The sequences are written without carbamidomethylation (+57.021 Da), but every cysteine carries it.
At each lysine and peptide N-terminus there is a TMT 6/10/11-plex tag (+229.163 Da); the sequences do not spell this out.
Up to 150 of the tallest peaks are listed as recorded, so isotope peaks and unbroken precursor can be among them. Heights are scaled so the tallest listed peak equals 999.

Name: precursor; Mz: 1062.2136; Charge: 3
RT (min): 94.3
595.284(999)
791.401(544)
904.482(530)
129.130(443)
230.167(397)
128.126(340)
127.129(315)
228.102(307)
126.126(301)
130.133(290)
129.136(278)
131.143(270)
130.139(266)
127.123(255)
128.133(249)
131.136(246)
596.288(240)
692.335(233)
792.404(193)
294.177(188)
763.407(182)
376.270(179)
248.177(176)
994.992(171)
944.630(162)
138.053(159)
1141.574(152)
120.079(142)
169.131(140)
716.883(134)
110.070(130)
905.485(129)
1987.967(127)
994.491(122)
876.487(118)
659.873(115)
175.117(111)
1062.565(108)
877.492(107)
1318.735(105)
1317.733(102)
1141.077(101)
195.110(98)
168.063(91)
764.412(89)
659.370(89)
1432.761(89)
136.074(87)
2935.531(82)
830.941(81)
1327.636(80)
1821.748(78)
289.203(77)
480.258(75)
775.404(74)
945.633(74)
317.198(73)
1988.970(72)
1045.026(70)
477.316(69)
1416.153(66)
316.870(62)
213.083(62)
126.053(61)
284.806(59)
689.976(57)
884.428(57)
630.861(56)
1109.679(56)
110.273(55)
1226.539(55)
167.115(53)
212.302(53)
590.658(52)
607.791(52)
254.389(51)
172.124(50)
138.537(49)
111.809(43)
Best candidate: SYDPVLPPVPDDIDDEEDSVKIIR
Probability correct: 99%
Alternatives: none close
Modifications: only the fixed ones
Molecular formula: C136[13C]8H228N30[15N]2O48
Intensity explained: 77%
Bond coverage: 12 of 23
From protein: MAGUK p55 subfamily member 7 (Mpp7, Q8BVD5)
Position in protein: 118-141
Observed mass: 3183.619 Da
Fragment matches:
ion	m/z
b3	595.284
b5	791.401
b6	904.482
reporter	129.130
intact tag	230.167
reporter	128.126
reporter	127.129
reporter	126.126
reporter	130.133
reporter	129.136
reporter	131.143
reporter	130.139
reporter	127.123
reporter	128.133
reporter	131.136
b3 isotope	596.288
b4	692.335
b5 isotope	792.404
int PPV	294.177
a5	763.407
y15(2+) isotope	994.992
y6	944.630
y18(2+) isotope	1141.574
y10(2+)	716.883
b6 isotope	905.485
y15	1987.967
y15(2+)	994.491
a6	876.487
y9(2+) isotope	659.873
y1	175.117
a6 isotope	877.492
y9 isotope	1318.735
y9	1317.733
y18(2+)	1141.077
int PP	195.110
a5 isotope	764.412
y9(2+)	659.370
y10	1432.761
Y immonium	136.074
y12(2+)	830.941
a1	289.203
b2	480.258
y6 isotope	945.633
b1	317.198
y15 isotope	1988.970
int DP	213.083
int PP-CO	167.115

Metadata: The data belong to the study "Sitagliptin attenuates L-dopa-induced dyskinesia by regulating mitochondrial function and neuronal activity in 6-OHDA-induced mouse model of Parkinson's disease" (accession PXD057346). The sample analysed here came from Mus musculus. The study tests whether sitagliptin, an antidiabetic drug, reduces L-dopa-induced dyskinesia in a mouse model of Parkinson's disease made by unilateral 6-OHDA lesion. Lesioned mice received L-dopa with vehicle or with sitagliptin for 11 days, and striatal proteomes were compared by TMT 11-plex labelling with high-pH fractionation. Proteins were cut into peptides with trypsin. Mass spectrometer Orbitrap Exploris 240, fragmentation HCD.